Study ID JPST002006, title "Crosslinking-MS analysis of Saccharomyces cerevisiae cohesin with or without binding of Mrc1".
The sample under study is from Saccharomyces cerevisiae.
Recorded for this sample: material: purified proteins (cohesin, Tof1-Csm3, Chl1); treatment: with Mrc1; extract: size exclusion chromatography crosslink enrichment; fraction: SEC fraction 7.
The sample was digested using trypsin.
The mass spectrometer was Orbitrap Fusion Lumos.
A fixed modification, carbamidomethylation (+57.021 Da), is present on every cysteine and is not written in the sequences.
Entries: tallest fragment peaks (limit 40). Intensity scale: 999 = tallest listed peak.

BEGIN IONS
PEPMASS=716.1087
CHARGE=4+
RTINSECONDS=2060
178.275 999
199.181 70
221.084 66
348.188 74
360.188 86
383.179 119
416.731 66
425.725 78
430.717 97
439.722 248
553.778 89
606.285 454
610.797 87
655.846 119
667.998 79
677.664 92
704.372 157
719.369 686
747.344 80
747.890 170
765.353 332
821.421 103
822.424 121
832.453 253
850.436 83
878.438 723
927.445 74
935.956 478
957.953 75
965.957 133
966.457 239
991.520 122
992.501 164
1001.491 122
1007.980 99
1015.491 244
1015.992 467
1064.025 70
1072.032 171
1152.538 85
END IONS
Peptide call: TYRNETIIDNFSPHQNVIIGSNGSGK
P(correct): 0.99
Chemical formula: C123H193N37O42
Calculated mass: 2860.4104 Da
Precursor error: -1.6 ppm
Explained intensity: 75%
Source protein: Structural maintenance of chromosomes protein 3 (SMC3, P47037)
Residues: 13-38
Species: Saccharomyces cerevisiae
Observed mass: 2860.406 Da
Ions assigned:
878.438 b7
719.369 y8
935.956 y18(2+)
1015.992 b17(2+) isotope
606.285 y7
765.353 b6
832.453 y9
439.722 b7(2+)
1015.491 b17(2+)
966.457 b16(2+) isotope
1072.032 b18(2+)
747.890 y15(2+)
992.501 y19(2+)
704.372 y14(2+)
965.957 b16(2+)
991.520 b8
383.179 b6(2+)
655.846 y13(2+)
821.421 y16(2+)
430.717 b7-18(2+)
553.778 b9(2+)
610.797 b10(2+)
360.188 y8(2+)
747.344 b6-18
927.445 y18-17(2+)
348.188 y4
416.731 y9(2+)